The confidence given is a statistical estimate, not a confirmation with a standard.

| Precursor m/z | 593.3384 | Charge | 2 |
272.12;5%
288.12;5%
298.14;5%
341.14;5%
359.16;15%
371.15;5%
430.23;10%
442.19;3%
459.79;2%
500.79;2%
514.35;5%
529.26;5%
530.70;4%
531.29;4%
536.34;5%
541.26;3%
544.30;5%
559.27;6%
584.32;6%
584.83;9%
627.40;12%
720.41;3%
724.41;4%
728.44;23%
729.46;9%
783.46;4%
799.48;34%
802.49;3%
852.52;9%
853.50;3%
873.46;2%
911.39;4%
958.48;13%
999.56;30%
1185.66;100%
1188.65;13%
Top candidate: VSEAATNPIRK, probability 0.90
Mods: none | Formula: C50H88N16O17 | Calculated mass: 1184.6513 Da | Bonds covered: 4 of 10 | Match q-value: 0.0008 | Measured neutral mass: 1184.662 Da | Order not shown by the fragments: V1-S2, E3-A4, N7-K11
Fragment assignments:
y6: 728.44
y7: 799.48
y9: 999.56
b6: 559.27
b3-H2O: 298.14
b6-H2O: 541.26
prec-H2O 2+: 584.32
prec: 1185.66
int. EAA: 272.12
int. SEAA: 359.16

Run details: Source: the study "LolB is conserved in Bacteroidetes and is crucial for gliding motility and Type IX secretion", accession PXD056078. The sample was sourced from Flavobacterium johnsoniae. Digestion of the proteins employed trypsin. The instrument was timsTOF Pro.